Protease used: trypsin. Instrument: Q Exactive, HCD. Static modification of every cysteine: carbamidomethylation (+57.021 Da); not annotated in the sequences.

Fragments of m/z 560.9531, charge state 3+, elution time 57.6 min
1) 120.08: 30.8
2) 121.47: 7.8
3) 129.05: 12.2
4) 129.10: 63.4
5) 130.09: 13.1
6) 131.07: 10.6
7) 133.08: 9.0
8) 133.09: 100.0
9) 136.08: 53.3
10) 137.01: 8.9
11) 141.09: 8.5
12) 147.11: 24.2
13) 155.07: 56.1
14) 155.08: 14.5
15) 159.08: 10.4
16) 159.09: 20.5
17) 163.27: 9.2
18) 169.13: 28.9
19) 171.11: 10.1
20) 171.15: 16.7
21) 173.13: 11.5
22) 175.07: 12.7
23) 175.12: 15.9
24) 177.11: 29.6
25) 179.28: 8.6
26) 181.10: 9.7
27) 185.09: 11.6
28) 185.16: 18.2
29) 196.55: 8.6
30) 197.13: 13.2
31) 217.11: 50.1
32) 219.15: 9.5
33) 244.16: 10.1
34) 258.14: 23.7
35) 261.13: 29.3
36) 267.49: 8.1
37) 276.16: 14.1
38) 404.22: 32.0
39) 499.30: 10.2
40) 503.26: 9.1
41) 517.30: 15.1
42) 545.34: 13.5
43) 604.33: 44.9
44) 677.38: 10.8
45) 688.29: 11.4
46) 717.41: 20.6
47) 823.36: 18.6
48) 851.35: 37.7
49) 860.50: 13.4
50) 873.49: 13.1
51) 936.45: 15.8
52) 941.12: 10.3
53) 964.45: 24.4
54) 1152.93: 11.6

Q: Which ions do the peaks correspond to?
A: 129.10: y1-H2O, 136.08: immonium Y, 604.33: y6, 851.35: b7, 404.22: y4, 147.11: y1, 258.14: y2-H2O, 717.41: y7, 823.36: a7, 517.30: y5, 276.16: y2, 130.09: y1-NH3, 175.07: a2, 688.29: b6

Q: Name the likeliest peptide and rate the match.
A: DSAEREYLLSLGAEK - confident